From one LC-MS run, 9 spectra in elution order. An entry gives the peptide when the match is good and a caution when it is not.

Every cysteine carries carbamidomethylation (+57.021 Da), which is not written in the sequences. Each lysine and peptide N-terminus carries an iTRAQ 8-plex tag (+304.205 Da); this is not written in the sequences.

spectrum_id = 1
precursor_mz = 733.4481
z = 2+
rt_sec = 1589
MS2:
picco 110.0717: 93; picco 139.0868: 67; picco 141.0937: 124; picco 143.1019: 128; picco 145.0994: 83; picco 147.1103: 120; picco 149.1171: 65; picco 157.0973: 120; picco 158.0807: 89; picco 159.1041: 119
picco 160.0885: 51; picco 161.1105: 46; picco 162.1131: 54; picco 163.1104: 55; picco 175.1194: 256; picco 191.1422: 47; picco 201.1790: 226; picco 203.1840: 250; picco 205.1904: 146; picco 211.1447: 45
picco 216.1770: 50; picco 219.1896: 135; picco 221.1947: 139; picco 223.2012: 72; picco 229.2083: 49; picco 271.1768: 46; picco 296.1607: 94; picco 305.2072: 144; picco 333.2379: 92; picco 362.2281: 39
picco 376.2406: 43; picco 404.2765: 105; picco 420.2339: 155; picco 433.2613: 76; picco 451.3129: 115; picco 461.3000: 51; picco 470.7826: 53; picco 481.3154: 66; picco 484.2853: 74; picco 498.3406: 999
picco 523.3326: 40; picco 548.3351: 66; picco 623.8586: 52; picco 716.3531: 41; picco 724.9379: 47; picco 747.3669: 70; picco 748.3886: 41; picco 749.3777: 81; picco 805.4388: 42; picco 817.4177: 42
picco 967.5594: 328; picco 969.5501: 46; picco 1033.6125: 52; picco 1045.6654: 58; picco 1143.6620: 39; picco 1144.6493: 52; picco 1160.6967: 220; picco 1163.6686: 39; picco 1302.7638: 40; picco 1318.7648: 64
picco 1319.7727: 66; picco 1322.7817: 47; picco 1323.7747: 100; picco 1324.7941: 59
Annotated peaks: 175.1194 is y1+, 498.3406 is y4+, 1045.6654 is y6+, 523.3326 is y6++, 420.2339 is b1+, 967.5594 is b3+, 271.1768 is y2-NH3+, 481.3154 is y4-NH3+, 1160.6967 is b5-NH3+
Potential peptides:
- DKDPILR with an M+1 precursor: fair, 70%
- none of these: speculative, 30%
Precursor neutral mass: 1464.882 Da (M+1 peak)

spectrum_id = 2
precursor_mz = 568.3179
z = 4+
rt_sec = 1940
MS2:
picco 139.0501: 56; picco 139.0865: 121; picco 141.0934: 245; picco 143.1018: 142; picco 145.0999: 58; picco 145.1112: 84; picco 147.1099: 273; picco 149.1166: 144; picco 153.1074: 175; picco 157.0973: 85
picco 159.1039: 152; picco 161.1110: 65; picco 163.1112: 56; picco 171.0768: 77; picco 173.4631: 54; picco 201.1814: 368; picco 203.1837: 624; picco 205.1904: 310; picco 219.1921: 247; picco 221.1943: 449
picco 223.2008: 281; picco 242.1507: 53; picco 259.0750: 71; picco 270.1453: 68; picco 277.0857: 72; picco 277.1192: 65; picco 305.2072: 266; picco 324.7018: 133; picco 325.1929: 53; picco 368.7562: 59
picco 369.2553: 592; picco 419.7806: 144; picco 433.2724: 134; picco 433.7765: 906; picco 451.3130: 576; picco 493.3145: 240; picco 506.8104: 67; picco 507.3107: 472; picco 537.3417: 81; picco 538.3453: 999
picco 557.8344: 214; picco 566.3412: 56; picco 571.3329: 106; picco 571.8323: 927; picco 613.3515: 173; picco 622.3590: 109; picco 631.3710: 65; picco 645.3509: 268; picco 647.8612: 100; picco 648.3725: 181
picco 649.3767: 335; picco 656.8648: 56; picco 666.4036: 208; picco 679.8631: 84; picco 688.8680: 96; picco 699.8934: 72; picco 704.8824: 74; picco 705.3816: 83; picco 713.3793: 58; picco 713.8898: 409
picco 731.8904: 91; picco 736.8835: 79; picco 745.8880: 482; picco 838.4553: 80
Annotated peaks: 451.3130 is y1+, 538.3453 is y2+, 666.4036 is y3+, 369.2553 is b1++, 433.7765 is b2++, 507.3107 is b3++, 571.8323 is b4++, 645.3509 is b5++, 688.8680 is b6++, 745.8880 is b7++, 649.3767 is y3-NH3+, 324.7018 is y3-H2O++, 325.1929 is y3-NH3++, 679.8631 is b6-H2O++, 736.8835 is b7-H2O++
Potential peptides:
- KEFEM[Oxidation]SNLQSK with an M+1 precursor: firm, 98%
Modified residues: oxidation on M5 | Molecular formula: C78[13C]21H165N24[15N]3O30S | Theoretical neutral mass: 2268.2552 Da | Precursor neutral mass: 2269.242 Da (M+1 peak)

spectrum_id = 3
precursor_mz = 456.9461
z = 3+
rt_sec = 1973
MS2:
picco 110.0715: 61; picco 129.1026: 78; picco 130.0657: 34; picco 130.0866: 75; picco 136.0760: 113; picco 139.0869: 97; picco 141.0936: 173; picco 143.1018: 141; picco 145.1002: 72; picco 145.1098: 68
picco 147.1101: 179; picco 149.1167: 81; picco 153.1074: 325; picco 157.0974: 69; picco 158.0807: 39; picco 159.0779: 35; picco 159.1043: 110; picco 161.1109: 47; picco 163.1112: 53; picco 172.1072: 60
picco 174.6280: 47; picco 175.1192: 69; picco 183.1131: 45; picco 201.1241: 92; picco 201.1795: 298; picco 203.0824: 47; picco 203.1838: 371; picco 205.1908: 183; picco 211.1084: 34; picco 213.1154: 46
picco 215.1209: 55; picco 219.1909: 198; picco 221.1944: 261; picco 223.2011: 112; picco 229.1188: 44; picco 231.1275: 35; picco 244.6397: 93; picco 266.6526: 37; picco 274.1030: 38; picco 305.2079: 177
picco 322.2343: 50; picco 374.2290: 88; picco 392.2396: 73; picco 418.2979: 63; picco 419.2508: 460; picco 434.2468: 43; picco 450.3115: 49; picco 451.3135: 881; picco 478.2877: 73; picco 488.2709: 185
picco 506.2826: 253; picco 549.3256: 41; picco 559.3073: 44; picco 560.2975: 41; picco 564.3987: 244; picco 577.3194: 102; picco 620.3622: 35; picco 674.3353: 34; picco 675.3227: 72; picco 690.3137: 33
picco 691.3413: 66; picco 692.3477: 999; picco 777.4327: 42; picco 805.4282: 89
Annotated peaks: 451.3135 is y1+, 564.3987 is y2+, 419.2508 is b1+, 506.2826 is b2+, 577.3194 is b3+, 692.3477 is b4+, 805.4282 is b5+, 488.2709 is b2-H2O+, 559.3073 is b3-H2O+, 560.2975 is b3-NH3+, 674.3353 is b4-H2O+, 675.3227 is b4-NH3+, 478.2877 is a2+, 549.3256 is a3+, 777.4327 is a5+, 274.1030 is SAD internal, 305.2079 is cleaved tag
Potential peptides:
- NSADLLK: firm, 99%
Modified residues: only the fixed ones | Molecular formula: C46[13C]14H105N15[15N]2O18 | Theoretical neutral mass: 1367.8234 Da | Precursor neutral mass: 1367.816 Da

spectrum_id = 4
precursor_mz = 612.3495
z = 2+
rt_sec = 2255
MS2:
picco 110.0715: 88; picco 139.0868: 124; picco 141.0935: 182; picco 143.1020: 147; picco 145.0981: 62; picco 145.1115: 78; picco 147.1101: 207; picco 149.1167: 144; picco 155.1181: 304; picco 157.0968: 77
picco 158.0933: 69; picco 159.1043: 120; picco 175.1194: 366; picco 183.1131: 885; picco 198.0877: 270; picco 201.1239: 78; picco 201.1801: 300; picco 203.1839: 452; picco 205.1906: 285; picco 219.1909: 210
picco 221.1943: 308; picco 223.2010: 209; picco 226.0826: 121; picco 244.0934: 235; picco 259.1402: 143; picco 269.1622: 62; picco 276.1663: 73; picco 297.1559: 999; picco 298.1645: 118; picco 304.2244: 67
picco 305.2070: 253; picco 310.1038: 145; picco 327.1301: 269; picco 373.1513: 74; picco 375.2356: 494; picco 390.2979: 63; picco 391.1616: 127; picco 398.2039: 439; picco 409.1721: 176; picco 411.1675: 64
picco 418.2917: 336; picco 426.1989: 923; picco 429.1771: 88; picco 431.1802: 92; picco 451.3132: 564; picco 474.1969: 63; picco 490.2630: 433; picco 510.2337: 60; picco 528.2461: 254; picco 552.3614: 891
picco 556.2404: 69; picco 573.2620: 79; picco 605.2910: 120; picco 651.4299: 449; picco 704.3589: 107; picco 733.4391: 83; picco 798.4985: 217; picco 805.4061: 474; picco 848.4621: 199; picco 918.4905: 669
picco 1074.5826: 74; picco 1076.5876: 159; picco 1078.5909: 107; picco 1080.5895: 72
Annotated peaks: 175.1194 is y1+, 276.1663 is y2+, 375.2356 is y3+, 490.2630 is y4+, 605.2910 is y5+, 704.3589 is y6+, 805.4061 is y7+, 733.4391 is b4+, 848.4621 is b5+, 158.0933 is y1-NH3+, 259.1402 is y2-NH3+, 390.2979 is a1+
Potential peptides:
- ITVDDVTR with an M+1 precursor: firm, 99%
Modified residues: only the fixed ones | Molecular formula: C45[13C]7H91N14[15N]O18 | Theoretical neutral mass: 1221.6872 Da | Precursor neutral mass: 1222.684 Da (M+1 peak)

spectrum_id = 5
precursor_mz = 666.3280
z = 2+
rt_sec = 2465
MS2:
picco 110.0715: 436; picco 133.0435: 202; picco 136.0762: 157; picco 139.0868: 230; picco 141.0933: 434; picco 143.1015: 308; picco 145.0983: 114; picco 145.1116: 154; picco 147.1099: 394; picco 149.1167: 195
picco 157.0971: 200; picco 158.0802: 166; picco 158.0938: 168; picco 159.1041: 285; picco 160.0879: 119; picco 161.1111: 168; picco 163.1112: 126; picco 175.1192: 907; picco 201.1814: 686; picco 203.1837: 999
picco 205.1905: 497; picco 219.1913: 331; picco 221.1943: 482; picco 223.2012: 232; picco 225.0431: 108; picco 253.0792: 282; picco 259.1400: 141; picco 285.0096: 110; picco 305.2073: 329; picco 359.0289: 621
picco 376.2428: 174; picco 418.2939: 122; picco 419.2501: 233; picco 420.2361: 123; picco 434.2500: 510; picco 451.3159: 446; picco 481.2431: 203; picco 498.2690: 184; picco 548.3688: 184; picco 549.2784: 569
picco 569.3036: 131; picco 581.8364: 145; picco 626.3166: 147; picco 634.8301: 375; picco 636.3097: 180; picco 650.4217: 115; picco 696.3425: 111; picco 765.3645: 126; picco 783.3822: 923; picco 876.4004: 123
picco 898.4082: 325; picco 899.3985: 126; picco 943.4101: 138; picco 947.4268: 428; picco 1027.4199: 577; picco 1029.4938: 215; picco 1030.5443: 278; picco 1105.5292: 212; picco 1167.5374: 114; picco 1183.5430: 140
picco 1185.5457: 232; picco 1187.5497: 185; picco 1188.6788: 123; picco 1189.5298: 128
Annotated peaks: 175.1192 is y1+, 636.3097 is y5+, 898.4082 is y7+, 434.2500 is b1+, 549.2784 is b2+, 696.3425 is b3+, 783.3822 is b4+, 943.4101 is b5+, 158.0938 is y1-NH3+, 259.1400 is y2-NH3+, 765.3645 is b4-H2O+, 133.0435 is Imm-C(cam)
Potential peptides:
- EN[Deamidated]FSCLTR: good, 95%
Modified residues: deamidation on N2 | Molecular formula: C49[13C]7H90N15[15N]O19S | Theoretical neutral mass: 1330.6494 Da | Precursor neutral mass: 1330.641 Da

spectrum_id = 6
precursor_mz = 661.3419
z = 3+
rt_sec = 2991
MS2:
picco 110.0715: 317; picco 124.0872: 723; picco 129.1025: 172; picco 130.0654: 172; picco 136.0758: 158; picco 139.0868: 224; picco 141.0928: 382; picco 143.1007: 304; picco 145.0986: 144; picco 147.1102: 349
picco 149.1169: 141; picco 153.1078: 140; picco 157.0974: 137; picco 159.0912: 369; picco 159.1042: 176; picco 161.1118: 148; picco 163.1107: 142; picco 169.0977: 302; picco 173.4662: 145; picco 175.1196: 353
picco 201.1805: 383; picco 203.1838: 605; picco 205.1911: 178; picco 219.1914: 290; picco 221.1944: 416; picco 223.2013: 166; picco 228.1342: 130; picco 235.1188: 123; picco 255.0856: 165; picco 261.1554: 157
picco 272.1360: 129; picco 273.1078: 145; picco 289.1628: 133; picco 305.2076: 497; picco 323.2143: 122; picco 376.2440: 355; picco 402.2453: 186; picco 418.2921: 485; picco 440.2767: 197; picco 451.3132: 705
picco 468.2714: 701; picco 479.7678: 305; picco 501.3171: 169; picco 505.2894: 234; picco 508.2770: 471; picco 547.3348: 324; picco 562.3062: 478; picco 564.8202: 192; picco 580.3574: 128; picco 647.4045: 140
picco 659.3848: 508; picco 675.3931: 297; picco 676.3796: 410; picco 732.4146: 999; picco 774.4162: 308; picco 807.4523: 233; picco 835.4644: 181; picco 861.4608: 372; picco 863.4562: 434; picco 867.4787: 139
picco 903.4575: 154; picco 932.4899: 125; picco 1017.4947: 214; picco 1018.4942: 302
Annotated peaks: 175.1196 is y1+, 289.1628 is y2+, 402.2453 is y3+, 501.3171 is y4+, 659.3848 is y6+, 774.4162 is y7+, 903.4575 is y8+, 1017.4947 is y9+, 376.2440 is b1+, 505.2894 is b2+, 562.3062 is b3+, 675.3931 is b4+, 732.4146 is b5+, 863.4562 is b6+, 272.1360 is y2-NH3+, 647.4045 is a4+, 835.4644 is a6+, 228.1342 is GLG internal, 1018.4942 is y9+ isotope
Potential peptides:
- AEGLGMVNEDGTVINR with an M+3 precursor: good, 95%
Modified residues: only the fixed ones | Molecular formula: C75[13C]7H139N24[15N]O29S | Theoretical neutral mass: 1978.0096 Da | Precursor neutral mass: 1981.004 Da (M+3 peak)

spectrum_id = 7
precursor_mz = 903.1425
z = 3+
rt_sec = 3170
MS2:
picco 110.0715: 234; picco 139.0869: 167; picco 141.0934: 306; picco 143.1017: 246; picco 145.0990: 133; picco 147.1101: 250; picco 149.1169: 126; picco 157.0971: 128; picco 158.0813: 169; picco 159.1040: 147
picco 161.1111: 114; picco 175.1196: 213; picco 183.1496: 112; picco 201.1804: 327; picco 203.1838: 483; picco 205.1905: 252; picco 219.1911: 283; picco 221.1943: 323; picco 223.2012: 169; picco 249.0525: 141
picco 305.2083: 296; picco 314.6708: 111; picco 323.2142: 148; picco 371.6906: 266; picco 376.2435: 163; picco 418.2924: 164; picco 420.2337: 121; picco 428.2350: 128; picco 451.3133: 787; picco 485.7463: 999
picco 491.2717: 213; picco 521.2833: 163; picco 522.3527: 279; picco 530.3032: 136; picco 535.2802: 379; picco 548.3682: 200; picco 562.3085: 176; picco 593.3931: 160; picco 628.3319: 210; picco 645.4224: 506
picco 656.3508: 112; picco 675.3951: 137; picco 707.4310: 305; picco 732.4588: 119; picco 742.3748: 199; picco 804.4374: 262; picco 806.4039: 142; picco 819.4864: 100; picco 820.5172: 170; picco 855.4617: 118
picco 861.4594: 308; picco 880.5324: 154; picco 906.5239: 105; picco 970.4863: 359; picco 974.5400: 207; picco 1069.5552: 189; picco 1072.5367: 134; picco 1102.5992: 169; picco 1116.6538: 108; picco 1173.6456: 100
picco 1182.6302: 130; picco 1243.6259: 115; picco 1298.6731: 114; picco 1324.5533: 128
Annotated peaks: 451.3133 is y1+, 548.3682 is y2+, 645.4224 is y3+, 323.2142 is y3++, 732.4588 is y4+, 819.4864 is y5+, 906.5239 is y6+, 1116.6538 is y8+, 376.2435 is b1+, 562.3085 is b3+, 675.3951 is b4+, 804.4374 is b5+, 861.4594 is b6+, 974.5400 is b7+, 1102.5992 is b8+, 1173.6456 is b9+
Potential peptides:
- AGELEGLQAQCEPLSSSPPK with an M+1 precursor: firm, 98%
Modified residues: only the fixed ones | Molecular formula: C102[13C]14H192N30[15N]2O39S | Theoretical neutral mass: 2705.4156 Da | Precursor neutral mass: 2706.406 Da (M+1 peak)

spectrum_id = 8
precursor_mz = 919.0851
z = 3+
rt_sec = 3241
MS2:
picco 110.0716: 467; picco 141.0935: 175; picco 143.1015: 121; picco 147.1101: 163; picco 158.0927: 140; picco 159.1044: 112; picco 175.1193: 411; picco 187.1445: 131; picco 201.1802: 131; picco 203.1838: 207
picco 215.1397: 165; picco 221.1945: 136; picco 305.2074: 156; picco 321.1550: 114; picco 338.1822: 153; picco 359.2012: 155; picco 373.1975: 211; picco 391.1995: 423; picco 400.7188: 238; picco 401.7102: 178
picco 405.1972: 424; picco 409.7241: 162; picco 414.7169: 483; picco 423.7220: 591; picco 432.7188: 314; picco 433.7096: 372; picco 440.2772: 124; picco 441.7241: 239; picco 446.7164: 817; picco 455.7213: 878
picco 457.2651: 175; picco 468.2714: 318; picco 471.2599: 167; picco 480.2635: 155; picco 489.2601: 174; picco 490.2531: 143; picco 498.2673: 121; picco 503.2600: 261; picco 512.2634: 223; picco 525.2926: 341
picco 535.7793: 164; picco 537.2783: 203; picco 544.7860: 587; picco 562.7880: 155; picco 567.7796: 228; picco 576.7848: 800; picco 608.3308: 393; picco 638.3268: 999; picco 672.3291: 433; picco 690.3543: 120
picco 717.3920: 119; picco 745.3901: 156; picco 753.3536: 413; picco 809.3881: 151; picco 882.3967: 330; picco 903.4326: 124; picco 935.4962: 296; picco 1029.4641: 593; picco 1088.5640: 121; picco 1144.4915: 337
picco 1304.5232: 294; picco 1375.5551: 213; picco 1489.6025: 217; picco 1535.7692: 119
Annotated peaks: 175.1193 is y1+, 338.1822 is y2+, 537.2783 is y4+, 638.3268 is y5+, 753.3536 is y6+, 882.3967 is y7+, 1029.4641 is y8+, 1144.4915 is y9+, 1304.5232 is y10+, 1375.5551 is y11+, 1489.6025 is y12+, 468.2714 is b1+, 525.2926 is b2+, 672.3291 is b3+, 809.3881 is b4+, 405.1972 is b4++, 455.7213 is b5++, 512.2634 is b6++, 576.7848 is b7++, 690.3543 is b9++, 158.0927 is y1-NH3+, 321.1550 is y2-NH3+, 608.3308 is b3-CH4SO+, 745.3901 is b4-CH4SO+, 446.7164 is b5-H2O++, 503.2600 is b6-H2O++, 1088.5640 is b7-CH4SO+, 567.7796 is b7-H2O++, 440.2772 is a1+, 187.1445 is TL-CO internal, 215.1397 is TL internal, 457.2651 is TLEI internal, 110.0716 is Imm-H
Potential peptides:
- YGM[Oxidation]HTLEINACDFEDTAQYR with an M+1 precursor: firm, 99%
Modified residues: oxidation on M3 | Molecular formula: C111[13C]7H176N31[15N]O40S2 | Theoretical neutral mass: 2753.2368 Da | Precursor neutral mass: 2754.233 Da (M+1 peak)

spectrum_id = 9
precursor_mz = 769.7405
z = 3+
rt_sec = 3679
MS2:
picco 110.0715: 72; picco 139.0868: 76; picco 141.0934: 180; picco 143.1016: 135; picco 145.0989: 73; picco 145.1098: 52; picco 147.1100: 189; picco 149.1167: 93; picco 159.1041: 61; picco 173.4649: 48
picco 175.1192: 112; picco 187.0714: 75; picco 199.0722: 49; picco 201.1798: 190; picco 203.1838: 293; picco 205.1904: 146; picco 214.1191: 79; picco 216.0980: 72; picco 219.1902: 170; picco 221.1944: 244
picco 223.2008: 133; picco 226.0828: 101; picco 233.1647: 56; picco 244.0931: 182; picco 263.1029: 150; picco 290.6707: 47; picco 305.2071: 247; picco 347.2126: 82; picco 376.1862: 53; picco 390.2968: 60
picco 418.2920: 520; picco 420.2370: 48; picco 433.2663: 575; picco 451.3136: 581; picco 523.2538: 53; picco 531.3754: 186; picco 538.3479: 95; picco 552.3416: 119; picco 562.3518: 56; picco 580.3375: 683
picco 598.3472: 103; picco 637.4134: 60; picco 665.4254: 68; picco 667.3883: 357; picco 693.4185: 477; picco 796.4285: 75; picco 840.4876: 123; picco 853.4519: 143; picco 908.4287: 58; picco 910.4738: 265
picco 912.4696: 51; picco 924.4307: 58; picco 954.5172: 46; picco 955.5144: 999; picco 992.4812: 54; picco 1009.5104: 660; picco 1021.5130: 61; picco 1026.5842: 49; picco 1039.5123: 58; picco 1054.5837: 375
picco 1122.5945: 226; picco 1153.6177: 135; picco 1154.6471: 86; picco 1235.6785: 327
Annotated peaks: 451.3136 is y1+, 667.3883 is y3+, 796.4285 is y4+, 853.4519 is y5+, 910.4738 is y6+, 1039.5123 is y7+, 433.2663 is b1+, 580.3375 is b2+, 693.4185 is b3+, 840.4876 is b4+, 955.5144 is b5+, 1054.5837 is b6+, 562.3518 is y2-H2O+, 1021.5130 is y7-H2O+, 552.3416 is a2+, 665.4254 is a3+, 1026.5842 is a6+, 187.0714 is EG internal, 214.1191 is VN internal, 216.0980 is NE-CO internal, 226.0828 is NE-H2O internal, 244.0931 is NE internal, 263.1029 is FD internal, 376.1862 is IFD internal, 523.2538 is FIFD internal
Potential peptides:
- QFIFDVVNEGGESEK with an M+1 precursor: good, 95%
Modified residues: only the fixed ones | Molecular formula: C89[13C]14H160N24[15N]2O33 | Theoretical neutral mass: 2305.2052 Da | Precursor neutral mass: 2306.200 Da (M+1 peak)

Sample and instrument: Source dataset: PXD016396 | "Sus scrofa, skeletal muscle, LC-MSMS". Sample origin: Sus scrofa domesticus. Weaned piglets were fed a control diet (1.31% lysine), a lysine-deficient diet (0.83%), or a lysine-deficient diet followed by rescue with the control level, to test whether satellite cells and the mTORC1 pathway mediate lysine-driven muscle growth. Longissimus dorsi muscle from day 28 was analysed by 8-plex iTRAQ proteomics, with the three diet groups multiplexed in each run. The sample: run type: fraction series; strain: Duroc x Landrace x Large White crossbred; material: longissimus dorsi skeletal muscle; multiplexed diets: control (1.31% lysine), lysine deficiency (0.83% lysine), lysine rescue, pooled reference; fraction: 10. The sample was digested using trypsin. Instrument = Orbitrap Fusion; fragmentation = HCD.